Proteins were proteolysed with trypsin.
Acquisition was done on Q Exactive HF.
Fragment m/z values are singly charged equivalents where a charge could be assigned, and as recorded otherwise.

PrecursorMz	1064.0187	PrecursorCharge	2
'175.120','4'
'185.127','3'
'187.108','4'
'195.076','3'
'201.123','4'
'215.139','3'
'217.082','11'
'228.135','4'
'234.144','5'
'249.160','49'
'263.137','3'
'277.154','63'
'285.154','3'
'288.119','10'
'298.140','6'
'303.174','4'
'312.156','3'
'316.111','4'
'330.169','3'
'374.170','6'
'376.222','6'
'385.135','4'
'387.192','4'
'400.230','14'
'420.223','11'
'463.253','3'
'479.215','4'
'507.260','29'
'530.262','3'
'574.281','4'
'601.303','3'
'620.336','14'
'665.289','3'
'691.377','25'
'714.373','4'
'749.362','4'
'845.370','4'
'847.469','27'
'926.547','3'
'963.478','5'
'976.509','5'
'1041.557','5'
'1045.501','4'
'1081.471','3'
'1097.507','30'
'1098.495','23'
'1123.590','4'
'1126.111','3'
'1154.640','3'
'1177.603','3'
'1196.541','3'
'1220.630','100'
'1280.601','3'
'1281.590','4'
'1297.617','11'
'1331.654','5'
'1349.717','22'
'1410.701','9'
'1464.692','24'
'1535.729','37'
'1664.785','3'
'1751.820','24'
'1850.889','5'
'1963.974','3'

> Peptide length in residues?
19 residues in total.

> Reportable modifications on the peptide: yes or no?
Nope.

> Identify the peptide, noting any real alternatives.
IYVSEADEPFEGVALSWSK
Reliability: firm
Alternatives: none

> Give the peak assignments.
{"185.13": "internal-AL", "187.11": "internal-VS", "201.12": "internal-LS", "217.08": "internal-SE", "228.14": "internal-GVA", "234.14": "y2", "249.16": "a2", "263.14": "internal-YV", "277.15": "b2", "288.12": "internal-SEA", "316.11": "internal-EAD", "374.17": "internal-EPF", "376.22": "b3", "420.22": "y3", "463.25": "b4", "479.22": "internal-YVSE", "507.26": "y4", "530.26": "internal-PFEGV", "574.28": "b5-18", "620.34": "y5", "691.38": "y6", "847.47": "y8", "976.51": "y9", "1123.59": "y10", "1220.63": "y11", "1331.65": "y12-18", "1464.69": "y13", "1535.73": "y14", "1664.79": "y15", "1751.82": "y16", "1850.89": "y17"}

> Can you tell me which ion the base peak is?
The ion observed at m/z 1220.630 is y11. It represents the last 11 residues (PFEGVALSWSK), charge 1+.

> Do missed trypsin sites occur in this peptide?
There are none.

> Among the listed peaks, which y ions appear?
y2, y3, y4, y5, y6, y8, y9, y10, y11, y13, y14, y15, y16 and y17.